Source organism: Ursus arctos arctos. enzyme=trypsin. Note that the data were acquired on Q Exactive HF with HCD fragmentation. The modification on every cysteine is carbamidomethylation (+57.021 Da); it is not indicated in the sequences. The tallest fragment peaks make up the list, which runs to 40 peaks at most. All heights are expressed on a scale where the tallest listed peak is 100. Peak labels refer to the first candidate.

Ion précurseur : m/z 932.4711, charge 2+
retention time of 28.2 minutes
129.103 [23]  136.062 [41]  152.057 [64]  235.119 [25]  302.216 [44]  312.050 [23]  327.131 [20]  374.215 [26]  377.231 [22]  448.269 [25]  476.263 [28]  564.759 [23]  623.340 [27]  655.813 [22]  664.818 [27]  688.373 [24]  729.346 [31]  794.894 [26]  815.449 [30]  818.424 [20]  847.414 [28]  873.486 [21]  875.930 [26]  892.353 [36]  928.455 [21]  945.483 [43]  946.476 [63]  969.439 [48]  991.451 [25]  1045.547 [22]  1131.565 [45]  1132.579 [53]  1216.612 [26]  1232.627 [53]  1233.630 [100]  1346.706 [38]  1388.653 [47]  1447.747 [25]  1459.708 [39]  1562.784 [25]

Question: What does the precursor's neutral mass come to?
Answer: With 1.00728 as the proton mass, (m/z − 1.00728) × 2 = 1862.928 Da.

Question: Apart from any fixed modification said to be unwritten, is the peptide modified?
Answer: Nope.

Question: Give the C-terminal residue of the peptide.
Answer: K (lysine).

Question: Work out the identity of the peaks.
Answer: 623.340 = y5+; 873.486 = y7+; 1459.708 = y13+; 847.414 = y15++; 875.930 = y16++; 476.263 = b5+; 991.451 = b10+; 564.759 = b11++; 664.818 = b13++; 794.894 = b15++; 129.103 = y1-H2O+; 655.813 = b13-H2O++; 729.346 = b14-H2O++; 448.269 = a5+

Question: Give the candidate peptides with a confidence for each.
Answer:
  LGPHAGDVEDHLSFLEK - 99%

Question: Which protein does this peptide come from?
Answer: Apolipoprotein A-IV (APOA4, A0A452S0P4, Ursus americanus), residues 329 to 345 (other genes whose proteins hold it: 1).

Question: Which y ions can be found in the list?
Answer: y5, y7, y13, y15 and y16.

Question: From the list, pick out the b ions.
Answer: b5, b10, b11, b13 and b15.

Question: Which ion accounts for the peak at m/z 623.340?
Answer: m/z 623.340 represents y5+, namely the last 5 residues (SFLEK), charge 1+.